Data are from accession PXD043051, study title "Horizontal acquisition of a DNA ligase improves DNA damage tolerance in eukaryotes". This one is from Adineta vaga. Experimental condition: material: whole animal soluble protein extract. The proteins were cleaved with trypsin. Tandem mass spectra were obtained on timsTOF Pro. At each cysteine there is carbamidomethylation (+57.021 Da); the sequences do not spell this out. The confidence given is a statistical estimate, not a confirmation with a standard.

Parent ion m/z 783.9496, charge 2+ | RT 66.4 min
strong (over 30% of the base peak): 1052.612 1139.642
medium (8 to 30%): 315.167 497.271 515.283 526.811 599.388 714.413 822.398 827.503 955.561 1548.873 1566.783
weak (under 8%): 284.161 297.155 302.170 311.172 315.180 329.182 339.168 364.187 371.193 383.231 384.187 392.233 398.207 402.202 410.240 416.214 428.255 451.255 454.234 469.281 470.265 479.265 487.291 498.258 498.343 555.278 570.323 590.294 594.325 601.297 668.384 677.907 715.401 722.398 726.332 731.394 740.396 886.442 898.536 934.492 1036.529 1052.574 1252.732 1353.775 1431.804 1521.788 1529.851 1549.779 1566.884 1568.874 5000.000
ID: VNTISPGAIDTPLLR
Reliability: 70%
Competing matches: VNTLSPGAIDTPLLR 30%
Neutral mass: 1565.885 Da
Ions assigned (first sequence): y4 = 498.343, y5 = 599.388, y6 = 714.413, y7 = 827.503, y8 = 898.536, y9 = 955.561, y10 = 1052.612, y10++ = 526.811, y11 = 1139.642, y11++ = 570.323, y12 = 1252.732, y13 = 1353.775, b3 = 315.167, b4 = 428.255, b5 = 515.283, b8 = 740.396, y9-H2O++ = 469.281, y13-H2O++ = 668.384, b3-H2O = 297.155, b4-H2O = 410.240, b5-H2O = 497.271, b5-NH3 = 498.258, b6-H2O = 594.325, a5 = 487.291, prec = 1566.884, internal-TIS-H2O = 284.161, internal-TIS = 302.170, internal-NTI-H2O = 311.172, internal-NTI = 329.182, internal-NTIS = 416.214, internal-PGAID = 454.234, internal-PGAIDT = 555.278